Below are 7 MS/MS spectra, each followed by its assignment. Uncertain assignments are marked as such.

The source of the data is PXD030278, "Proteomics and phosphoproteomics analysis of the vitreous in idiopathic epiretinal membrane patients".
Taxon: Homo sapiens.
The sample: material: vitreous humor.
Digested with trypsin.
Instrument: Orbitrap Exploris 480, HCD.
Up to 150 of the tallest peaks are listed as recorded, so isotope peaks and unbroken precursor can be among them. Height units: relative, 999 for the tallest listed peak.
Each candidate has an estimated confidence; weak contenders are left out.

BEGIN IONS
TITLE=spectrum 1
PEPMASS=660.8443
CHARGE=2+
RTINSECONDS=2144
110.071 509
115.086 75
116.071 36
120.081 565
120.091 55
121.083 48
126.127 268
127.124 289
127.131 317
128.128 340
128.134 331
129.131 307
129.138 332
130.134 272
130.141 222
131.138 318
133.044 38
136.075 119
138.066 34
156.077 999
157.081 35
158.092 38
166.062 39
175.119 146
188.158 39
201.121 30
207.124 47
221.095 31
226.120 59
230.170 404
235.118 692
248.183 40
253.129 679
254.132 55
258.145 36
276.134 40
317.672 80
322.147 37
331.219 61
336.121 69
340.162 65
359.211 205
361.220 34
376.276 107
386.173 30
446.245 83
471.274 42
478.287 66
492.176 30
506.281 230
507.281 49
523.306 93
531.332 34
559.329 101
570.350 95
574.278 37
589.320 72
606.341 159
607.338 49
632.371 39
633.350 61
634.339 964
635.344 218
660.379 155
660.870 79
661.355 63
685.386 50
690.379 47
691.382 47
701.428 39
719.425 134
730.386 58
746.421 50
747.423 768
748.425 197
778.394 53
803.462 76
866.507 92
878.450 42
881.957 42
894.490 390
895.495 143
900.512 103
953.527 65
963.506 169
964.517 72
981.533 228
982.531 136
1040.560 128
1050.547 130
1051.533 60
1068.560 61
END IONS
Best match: (tmt)-EFQLFSSPH, 99%
Peak annotations: 110.071 Imm-H | 120.081 Imm-F | 121.083 Imm-F iso1 | 126.127 reporter | 127.124 reporter | 127.131 reporter | 128.128 reporter | 128.134 reporter | 129.131 reporter | 129.138 reporter | 130.134 reporter | 130.141 reporter | 131.138 reporter | 138.066 y1-H2O+ | 156.077 y1+ | 157.081 y1+ iso1 | 230.170 whole tag | 235.118 y2-H2O+ | 253.129 y2+ | 254.132 y2+ iso1 | 276.134 int(FQ) | 322.147 y3-H2O+ | 331.219 a1+ | 340.162 y3+ | 359.211 b1+ | 478.287 a2+ | 506.281 b2+ | 507.281 b2+ iso1 | 606.341 a3+ | 634.339 b3+ | 635.344 b3+ iso1 | 719.425 a4+ | 747.423 b4+ | 748.425 b4+ iso1 | 894.490 b5+ | 895.495 b5+ iso1 | 963.506 b6-H2O+ | 964.517 b6-H2O+ iso1 | 1040.560 a7+ | 1050.547 b7-H2O+ | 1051.533 b7-NH3+ | 1068.560 b7+

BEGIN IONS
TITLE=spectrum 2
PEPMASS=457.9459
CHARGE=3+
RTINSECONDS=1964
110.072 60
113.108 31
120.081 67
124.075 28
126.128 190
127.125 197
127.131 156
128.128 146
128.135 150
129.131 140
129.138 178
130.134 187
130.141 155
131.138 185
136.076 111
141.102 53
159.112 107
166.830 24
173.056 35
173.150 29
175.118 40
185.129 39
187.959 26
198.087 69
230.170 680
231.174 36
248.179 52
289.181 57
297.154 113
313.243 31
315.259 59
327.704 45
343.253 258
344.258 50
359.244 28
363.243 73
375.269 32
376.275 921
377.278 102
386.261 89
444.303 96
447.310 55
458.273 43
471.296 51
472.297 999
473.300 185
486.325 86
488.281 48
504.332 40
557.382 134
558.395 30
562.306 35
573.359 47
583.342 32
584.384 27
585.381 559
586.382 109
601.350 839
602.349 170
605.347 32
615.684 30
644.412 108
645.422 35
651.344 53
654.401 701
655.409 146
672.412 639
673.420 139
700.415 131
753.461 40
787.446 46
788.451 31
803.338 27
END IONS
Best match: (tmt)-LELSVD(-h2o)GAK(tmt), 90%
Peak annotations: 126.128 reporter | 127.125 reporter | 127.131 reporter | 128.128 reporter | 128.135 reporter | 129.131 reporter | 129.138 reporter | 130.134 reporter | 130.141 reporter | 131.138 reporter | 230.170 whole tag | 231.174 whole tag iso1 | 315.259 a1+ | 343.253 b1+ | 344.258 b1+ iso1 | 359.244 y1-NH3+ | 376.275 y1+ | 377.278 y1+ iso1 | 444.303 a2+ | 447.310 y2+ | 472.297 b2+ | 473.300 b2+ iso1 | 486.325 y3-H2O+ | 504.332 y3+ | 557.382 a3+ | 583.342 y4-H2O+ | 585.381 b3+ | 586.382 b3+ iso1 | 601.350 y4+ | 602.349 y4+ iso1 | 644.412 a4+ | 654.401 b4-H2O+ | 655.409 b4-H2O+ iso1 | 672.412 b4+ | 673.420 b4+ iso1 | 700.415 y5+ | 753.461 b5-H2O+ | 787.446 y6+ | 788.451 y6+ iso1

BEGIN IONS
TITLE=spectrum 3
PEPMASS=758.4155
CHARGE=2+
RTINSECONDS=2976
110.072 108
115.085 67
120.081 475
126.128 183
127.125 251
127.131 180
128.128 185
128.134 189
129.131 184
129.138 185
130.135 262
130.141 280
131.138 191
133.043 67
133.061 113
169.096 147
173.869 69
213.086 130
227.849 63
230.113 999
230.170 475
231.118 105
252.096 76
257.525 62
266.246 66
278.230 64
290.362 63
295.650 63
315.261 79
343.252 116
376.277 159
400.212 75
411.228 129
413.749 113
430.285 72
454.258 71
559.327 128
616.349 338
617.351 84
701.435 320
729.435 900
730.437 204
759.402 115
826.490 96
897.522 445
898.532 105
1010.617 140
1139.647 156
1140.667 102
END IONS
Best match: (tmt)-ISEGLPALEFPN, 99%
Peak annotations: 120.081 Imm-F | 126.128 reporter | 127.125 reporter | 127.131 reporter | 128.128 reporter | 128.134 reporter | 129.131 reporter | 129.138 reporter | 130.135 reporter | 130.141 reporter | 131.138 reporter | 133.061 y1+ | 169.096 int(PA) | 213.086 y2-NH3+ | 230.113 y2+ | 230.170 whole tag | 231.118 y2+ iso1 | 315.261 a1+ | 343.252 b1+ | 430.285 b2+ | 559.327 b3+ | 616.349 b4+ | 617.351 b4+ iso1 | 701.435 a5+ | 729.435 b5+ | 730.437 b5+ iso1 | 826.490 b6+ | 897.522 b7+ | 898.532 b7+ iso1 | 1139.647 b9+

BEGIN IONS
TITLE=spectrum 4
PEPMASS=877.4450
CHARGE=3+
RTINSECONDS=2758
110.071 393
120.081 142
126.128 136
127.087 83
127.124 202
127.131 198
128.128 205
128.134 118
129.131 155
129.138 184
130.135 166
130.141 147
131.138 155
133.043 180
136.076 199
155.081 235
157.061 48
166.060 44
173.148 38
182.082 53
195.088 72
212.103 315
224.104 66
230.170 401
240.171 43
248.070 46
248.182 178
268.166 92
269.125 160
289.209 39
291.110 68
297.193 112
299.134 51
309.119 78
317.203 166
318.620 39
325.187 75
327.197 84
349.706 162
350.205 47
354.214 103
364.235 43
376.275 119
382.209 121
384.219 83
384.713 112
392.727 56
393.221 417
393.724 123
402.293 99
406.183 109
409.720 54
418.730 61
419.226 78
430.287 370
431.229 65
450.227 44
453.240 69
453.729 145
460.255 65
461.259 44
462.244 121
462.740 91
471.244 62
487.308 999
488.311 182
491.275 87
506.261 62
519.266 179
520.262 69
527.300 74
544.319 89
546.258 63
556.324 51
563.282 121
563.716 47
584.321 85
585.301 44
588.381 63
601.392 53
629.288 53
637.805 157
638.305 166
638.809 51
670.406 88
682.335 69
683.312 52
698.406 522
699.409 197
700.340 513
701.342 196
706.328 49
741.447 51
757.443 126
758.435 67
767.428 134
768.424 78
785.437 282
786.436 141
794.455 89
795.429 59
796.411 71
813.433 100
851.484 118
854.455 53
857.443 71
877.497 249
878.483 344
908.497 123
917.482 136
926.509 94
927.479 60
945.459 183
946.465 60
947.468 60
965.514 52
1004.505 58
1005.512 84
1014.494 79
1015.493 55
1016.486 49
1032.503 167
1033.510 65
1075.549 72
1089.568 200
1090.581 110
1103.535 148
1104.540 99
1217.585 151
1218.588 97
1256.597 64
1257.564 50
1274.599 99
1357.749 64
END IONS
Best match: (tmt)-SLGPNSC(cam)SANGPGLYLIHGPNLY, 99%
Peak annotations: 110.071 Imm-H | 126.128 reporter | 127.087 int(GP-CO) | 127.124 reporter | 127.131 reporter | 128.128 reporter | 128.134 reporter | 129.131 reporter | 129.138 reporter | 130.135 reporter | 130.141 reporter | 131.138 reporter | 133.043 Imm-C(cam) | 136.076 Imm-Y | 155.081 int(GP) | 182.082 y1+ | 195.088 int(HG) | 212.103 int(PN) | 230.170 whole tag | 248.070 int(SC(cam)) | 268.166 int(LGP) | 269.125 int(GPN) | 289.209 a1+ | 299.134 int(PNS) | 317.203 b1+ | 325.187 int(PNL) | 364.235 int(LIH) | 382.209 int(LGPN) | 402.293 a2+ | 406.183 int(HGPN) | 430.287 b2+ | 431.229 int(PGLY) | 487.308 b3+ | 488.311 b3+ iso1 | 506.261 y4+ | 527.300 int(YLIH) | 546.258 y5-NH3+ | 563.282 y5+ | 670.406 a5+ | 683.312 y6-NH3+ | 698.406 b5+ | 699.409 b5+ iso1 | 700.340 y6+ | 701.342 y6+ iso1 | 757.443 a6+ | 767.428 b6-H2O+ | 785.437 b6+ | 786.436 b6+ iso1 | 813.433 y7+ | 926.509 y8+ | 945.459 b7+ | 946.465 b7+ iso1 | 947.468 b7+ iso2 | 1004.505 a8+ | 1014.494 b8-H2O+ | 1015.493 b8-H2O+ iso1 | 1032.503 b8+ | 1033.510 b8+ iso1 | 1089.568 y9+ | 1103.535 b9+ | 1104.540 b9+ iso1 | 1217.585 b10+ | 1218.588 b10+ iso1 | 1256.597 b11-H2O+ | 1257.564 b11-NH3+ | 1274.599 b11+

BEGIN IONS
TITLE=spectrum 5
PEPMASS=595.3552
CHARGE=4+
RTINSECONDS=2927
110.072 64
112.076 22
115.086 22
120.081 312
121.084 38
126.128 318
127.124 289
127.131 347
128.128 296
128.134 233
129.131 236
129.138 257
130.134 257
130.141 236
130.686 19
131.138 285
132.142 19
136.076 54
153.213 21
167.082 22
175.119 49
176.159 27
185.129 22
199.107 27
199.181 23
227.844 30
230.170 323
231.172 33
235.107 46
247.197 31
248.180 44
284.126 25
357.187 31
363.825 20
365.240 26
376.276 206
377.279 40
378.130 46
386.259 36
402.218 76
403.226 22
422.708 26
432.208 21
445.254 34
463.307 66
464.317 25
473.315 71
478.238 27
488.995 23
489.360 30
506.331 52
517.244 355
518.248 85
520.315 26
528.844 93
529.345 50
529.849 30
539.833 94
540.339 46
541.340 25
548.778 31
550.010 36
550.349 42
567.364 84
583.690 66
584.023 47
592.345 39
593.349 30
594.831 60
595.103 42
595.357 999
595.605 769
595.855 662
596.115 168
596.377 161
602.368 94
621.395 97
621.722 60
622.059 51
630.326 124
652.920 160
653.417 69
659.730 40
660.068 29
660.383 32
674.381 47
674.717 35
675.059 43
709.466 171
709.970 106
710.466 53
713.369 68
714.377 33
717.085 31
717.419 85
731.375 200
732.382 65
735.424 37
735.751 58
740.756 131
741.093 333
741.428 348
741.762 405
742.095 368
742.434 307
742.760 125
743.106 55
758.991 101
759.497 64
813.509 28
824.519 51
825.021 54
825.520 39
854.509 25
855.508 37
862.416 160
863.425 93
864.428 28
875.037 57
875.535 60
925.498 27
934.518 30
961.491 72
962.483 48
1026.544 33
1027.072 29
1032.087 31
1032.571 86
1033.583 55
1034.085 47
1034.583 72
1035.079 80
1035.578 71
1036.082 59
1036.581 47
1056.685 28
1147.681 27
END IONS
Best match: no reliable match

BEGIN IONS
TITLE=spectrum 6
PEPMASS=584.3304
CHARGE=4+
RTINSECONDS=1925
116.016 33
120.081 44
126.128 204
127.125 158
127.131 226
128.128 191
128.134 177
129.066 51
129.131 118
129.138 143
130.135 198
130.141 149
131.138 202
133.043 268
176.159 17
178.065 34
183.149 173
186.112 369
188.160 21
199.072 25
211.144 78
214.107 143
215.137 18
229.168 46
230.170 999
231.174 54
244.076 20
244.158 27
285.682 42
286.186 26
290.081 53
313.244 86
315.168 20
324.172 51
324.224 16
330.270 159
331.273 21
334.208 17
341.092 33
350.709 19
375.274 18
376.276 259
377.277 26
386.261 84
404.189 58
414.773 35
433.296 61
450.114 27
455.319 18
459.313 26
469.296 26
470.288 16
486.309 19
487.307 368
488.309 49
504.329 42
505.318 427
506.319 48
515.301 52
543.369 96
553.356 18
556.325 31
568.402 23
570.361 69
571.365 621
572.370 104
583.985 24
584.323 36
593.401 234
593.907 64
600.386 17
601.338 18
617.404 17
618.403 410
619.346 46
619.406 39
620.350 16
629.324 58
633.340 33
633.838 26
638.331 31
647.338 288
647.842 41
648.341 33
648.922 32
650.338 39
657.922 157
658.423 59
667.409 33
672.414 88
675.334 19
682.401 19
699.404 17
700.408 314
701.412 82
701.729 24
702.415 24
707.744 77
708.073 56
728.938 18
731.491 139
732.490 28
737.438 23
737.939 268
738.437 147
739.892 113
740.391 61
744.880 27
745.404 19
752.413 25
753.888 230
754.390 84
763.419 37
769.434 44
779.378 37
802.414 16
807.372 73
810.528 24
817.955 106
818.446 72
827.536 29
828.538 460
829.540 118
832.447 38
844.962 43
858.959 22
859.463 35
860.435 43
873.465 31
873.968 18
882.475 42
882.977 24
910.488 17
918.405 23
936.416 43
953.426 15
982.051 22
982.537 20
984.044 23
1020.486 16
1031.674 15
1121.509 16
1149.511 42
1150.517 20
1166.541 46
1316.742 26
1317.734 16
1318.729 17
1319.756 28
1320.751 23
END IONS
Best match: (tmt)-LK(succ)EC(cam)C(cam)EK(tmt)PLLEK(tmt), 90%
Peak annotations: 126.128 reporter | 127.125 reporter | 127.131 reporter | 128.128 reporter | 128.134 reporter | 129.131 reporter | 129.138 reporter | 130.135 reporter | 130.141 reporter | 131.138 reporter | 133.043 Imm-C(cam) | 183.149 int(PL-CO) | 211.144 int(PL) | 230.170 whole tag | 231.174 whole tag iso1 | 244.158 y2-H2O++ | 290.081 int(EC(cam)) | 350.709 b3++ | 376.276 y1+ | 377.277 y1+ iso1 | 414.773 y5++ | 450.114 int(EC(cam)C(cam)) | 455.319 int(K(tmt)P) | 487.307 y2-H2O+ | 488.309 y2-H2O+ iso1 | 505.318 y2+ | 506.319 y2+ iso1 | 543.369 a2+ | 553.356 b2-H2O+ | 568.402 int(K(tmt)PL) | 571.365 b2+ | 572.370 b2+ iso1 | 593.401 y6++ | 593.907 y6++ iso1 | 600.386 y3-H2O+ | 618.403 y3+ | 619.406 y3+ iso1 | 629.324 int(C(cam)EK(tmt)-H2O) | 647.338 int(C(cam)EK(tmt)) | 648.341 int(C(cam)EK(tmt)) iso1 | 648.922 y7-H2O++ | 657.922 y7++ | 658.423 y7++ iso1 | 672.414 a3+ | 682.401 b3-H2O+ | 700.408 b3+ | 701.412 b3+ iso1 | 702.415 b3+ iso2 | 728.938 y8-H2O++ | 731.491 y4+ | 732.490 y4+ iso1 | 737.939 y8++ | 738.437 y8++ iso1 | 744.880 b7-H2O++ | 753.888 b7++ | 754.390 b7++ iso1 | 802.414 b8++ | 807.372 int(C(cam)C(cam)EK(tmt)) | 810.528 y5-H2O+ | 817.955 y9++ | 828.538 y5+ | 829.540 y5+ iso1 | 832.447 a4+ | 858.959 b9++ | 859.463 b9++ iso1 | 860.435 b4+ | 873.465 y10-H2O++ | 873.968 y10-H2O++ iso1 | 882.475 y10++ | 882.977 y10++ iso1 | 1149.511 b6+ | 1150.517 b6+ iso1

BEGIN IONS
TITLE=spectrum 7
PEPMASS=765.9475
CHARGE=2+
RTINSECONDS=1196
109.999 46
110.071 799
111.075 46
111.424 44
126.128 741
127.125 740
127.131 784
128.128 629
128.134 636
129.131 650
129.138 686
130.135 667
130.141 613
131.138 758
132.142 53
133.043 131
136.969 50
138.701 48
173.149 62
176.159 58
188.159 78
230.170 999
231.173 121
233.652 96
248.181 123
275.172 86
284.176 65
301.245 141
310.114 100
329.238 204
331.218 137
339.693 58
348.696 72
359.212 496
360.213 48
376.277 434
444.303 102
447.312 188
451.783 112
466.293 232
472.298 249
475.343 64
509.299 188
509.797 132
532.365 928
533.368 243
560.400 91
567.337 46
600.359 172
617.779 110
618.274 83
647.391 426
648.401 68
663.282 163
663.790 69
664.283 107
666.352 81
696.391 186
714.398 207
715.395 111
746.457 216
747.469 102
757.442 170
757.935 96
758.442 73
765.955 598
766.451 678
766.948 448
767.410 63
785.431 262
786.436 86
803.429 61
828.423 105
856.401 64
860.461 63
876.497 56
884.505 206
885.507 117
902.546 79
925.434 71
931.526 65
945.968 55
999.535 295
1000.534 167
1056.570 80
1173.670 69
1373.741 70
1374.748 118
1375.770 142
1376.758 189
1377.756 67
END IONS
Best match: (tmt)-EIQNAVN(deam)GVK(tmt), 99%
Peak annotations: 126.128 reporter | 127.125 reporter | 127.131 reporter | 128.128 reporter | 128.134 reporter | 129.131 reporter | 129.138 reporter | 130.135 reporter | 130.141 reporter | 131.138 reporter | 132.142 reporter iso1 | 230.170 whole tag | 231.173 whole tag iso1 | 331.218 a1+ | 359.212 b1+ | 360.213 b1+ iso1 | 376.277 y1+ | 444.303 a2+ | 472.298 b2+ | 475.343 y2+ | 532.365 y3+ | 533.368 y3+ iso1 | 600.359 b3+ | 647.391 y4+ | 696.391 b4-H2O+ | 714.398 b4+ | 715.395 b4+ iso1 | 746.457 y5+ | 757.442 precursor-NH3++ | 785.431 b5+ | 786.436 b5+ iso1 | 884.505 b6+ | 885.507 b6+ iso1 | 931.526 y7+ | 999.535 b7+ | 1000.534 b7+ iso1 | 1056.570 b8+